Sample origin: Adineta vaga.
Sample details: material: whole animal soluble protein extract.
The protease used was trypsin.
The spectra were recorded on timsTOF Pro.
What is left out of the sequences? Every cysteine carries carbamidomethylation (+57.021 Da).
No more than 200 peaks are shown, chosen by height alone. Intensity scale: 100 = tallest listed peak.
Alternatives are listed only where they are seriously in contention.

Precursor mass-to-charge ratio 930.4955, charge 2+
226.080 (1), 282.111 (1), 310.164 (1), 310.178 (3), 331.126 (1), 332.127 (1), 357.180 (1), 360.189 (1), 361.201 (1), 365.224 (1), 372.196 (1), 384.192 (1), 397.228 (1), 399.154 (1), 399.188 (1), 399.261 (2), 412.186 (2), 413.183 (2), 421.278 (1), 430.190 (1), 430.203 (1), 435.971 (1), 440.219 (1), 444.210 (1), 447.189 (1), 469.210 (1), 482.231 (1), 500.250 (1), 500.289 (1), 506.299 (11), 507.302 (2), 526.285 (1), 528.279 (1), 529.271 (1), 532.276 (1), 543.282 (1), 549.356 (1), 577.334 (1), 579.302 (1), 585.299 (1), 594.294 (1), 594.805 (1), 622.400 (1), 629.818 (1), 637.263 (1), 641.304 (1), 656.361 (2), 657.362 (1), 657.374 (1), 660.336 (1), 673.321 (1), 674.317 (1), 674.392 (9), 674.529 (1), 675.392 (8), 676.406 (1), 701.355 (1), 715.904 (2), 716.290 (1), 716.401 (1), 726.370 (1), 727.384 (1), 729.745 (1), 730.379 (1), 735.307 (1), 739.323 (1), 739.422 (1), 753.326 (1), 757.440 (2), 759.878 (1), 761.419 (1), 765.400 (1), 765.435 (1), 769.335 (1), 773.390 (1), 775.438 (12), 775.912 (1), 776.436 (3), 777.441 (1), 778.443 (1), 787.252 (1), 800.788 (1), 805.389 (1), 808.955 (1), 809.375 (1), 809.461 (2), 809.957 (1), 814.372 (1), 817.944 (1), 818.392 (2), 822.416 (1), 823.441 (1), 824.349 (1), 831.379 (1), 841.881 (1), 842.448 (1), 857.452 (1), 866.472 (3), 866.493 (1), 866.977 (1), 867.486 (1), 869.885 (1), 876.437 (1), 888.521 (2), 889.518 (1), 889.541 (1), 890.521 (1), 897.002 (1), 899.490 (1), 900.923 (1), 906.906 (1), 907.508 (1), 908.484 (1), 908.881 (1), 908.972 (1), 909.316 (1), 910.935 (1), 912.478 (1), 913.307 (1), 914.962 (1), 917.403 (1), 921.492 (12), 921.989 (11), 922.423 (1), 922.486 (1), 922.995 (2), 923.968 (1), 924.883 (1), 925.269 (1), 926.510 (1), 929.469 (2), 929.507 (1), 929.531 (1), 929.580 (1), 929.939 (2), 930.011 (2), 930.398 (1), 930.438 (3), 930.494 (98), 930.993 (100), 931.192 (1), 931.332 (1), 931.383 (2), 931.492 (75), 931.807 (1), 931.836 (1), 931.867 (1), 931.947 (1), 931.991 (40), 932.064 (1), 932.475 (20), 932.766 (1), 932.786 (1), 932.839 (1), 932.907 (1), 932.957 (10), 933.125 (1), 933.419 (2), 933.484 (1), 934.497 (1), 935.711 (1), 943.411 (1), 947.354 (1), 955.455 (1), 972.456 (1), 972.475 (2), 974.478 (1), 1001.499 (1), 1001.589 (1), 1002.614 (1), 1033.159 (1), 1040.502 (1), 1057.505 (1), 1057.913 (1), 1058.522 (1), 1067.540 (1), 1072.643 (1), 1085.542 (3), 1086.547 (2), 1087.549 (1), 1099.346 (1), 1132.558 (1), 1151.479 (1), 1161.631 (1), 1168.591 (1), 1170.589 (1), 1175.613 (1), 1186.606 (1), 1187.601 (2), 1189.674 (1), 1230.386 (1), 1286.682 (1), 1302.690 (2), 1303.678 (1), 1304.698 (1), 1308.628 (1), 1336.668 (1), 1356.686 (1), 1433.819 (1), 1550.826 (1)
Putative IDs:
1. ENSVKDDALITPAPVYK [0.99]
PTMs: none | Formula: C83H134N20O28 | Backbone bonds with an ion: 15 of 16 | Measured neutral mass: 1858.976 Da | Residues whose order the peaks leave open: E1-N2
Fragment assignments: 226.080 b2-18, 310.178 y2, 331.126 b3, 399.261 int(ALIT), 412.186 b4-18, 430.190 b4, 506.299 y4, 507.302 y4 M+1, 543.282 b10^2+, 577.334 y5, 585.299 b11-17^2+, 657.374 y6-17, 673.321 b6, 674.392 y6, 675.392 y6 M+1, 715.904 y13^2+, 716.401 y13^2+ M+1, 726.370 b14^2+, 757.440 y7-18, 765.435 y14^2+, 775.438 y7, 775.912 b15^2+, 776.436 y7 M+1, 777.441 y7 M+2, 778.443 y7 M+3, 808.955 y15^2+, 809.461 y15^2+ M+1, 809.957 y15^2+ M+2, 857.452 b16^2+, 888.521 y8, 889.518 y8 M+1, 890.521 y8 M+2, 921.492 precursor-18^2+, 921.989 precursor-18^2+ M+1, 922.486 precursor-18^2+ M+2, 922.995 precursor-18^2+ M+3, 930.494 precursor^2+, 930.993 precursor^2+ M+1, 955.455 b9-17, 972.456 b9, 1001.589 y9, 1067.540 b10-18, 1072.643 y10, 1085.542 b10, 1086.547 b10 M+1, 1087.549 b10 M+2, 1168.591 b11-18, 1186.606 b11, 1187.601 b11 M+1, 1302.690 y12, 1336.668 b13-18, 1550.826 b15